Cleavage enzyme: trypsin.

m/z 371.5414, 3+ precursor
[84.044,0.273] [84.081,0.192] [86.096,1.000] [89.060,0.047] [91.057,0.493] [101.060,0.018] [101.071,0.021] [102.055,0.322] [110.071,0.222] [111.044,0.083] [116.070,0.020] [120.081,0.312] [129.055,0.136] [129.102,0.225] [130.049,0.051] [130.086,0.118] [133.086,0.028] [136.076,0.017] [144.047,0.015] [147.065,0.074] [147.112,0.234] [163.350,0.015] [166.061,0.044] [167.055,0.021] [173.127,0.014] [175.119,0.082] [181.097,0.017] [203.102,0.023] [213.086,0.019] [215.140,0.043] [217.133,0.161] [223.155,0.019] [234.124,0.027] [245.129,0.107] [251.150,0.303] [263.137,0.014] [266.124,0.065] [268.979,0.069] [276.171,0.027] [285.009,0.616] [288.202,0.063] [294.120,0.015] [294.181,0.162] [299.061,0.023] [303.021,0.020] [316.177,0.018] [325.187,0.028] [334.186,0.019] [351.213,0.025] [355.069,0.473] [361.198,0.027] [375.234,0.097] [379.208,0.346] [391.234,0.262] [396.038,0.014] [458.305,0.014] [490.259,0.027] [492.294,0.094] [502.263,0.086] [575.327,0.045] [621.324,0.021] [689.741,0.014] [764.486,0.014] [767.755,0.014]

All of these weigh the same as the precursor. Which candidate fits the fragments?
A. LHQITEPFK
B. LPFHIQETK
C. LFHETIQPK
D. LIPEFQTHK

A

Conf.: 99%
Peak assignments:
* 84.044 = imm. E-H2O
* 84.081 = imm. K-NH3
* 86.096 = imm. L/I
* 101.071 = imm. Q
* 102.055 = imm. E
* 110.071 = imm. H
* 120.081 = imm. F
* 129.102 = y1-H2O
* 130.086 = y1-NH3
* 147.112 = y1
* 215.140 = int. IT
* 217.133 = int. PF-CO
* 223.155 = a2
* 245.129 = int. PF
* 251.150 = b2
* 266.124 = int. HQ
* 276.171 = y2-H2O
* 294.181 = y2
* 351.213 = a3
* 361.198 = b3-H2O
* 379.208 = b3
* 391.234 = y3
* 492.294 = b4
* 502.263 = y4-H2O
* 575.327 = b5-H2O
* 621.324 = y5